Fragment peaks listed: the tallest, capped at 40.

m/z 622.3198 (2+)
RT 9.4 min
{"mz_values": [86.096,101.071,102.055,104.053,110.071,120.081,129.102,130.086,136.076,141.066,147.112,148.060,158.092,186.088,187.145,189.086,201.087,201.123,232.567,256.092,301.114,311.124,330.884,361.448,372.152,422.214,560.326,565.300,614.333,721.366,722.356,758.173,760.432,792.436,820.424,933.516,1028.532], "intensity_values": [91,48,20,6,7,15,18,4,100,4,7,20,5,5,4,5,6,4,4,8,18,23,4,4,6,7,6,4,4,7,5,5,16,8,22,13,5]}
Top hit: [Carbamidomethyl]-VQHLEGVIYE (low, 45%) / VQH[Carbamidomethyl]LEGVIYE (very low, 25%)
Too few site-determining ions to place the modification firmly.
Neutral mass: 1242.625 Da
Explained peaks under the best match:
ion	m/z
L/I immonium	86.10
Q immonium	101.07
E immonium	102.06
H immonium	110.07
a1	129.10
Y immonium	136.08
y1	148.06
y2	311.12
b3	422.21
b6	721.37
a7	792.44
b7	820.42
b8	933.52

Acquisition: Conditions of this sample: organism: Helicobacter pylori. The protease here was trypsin.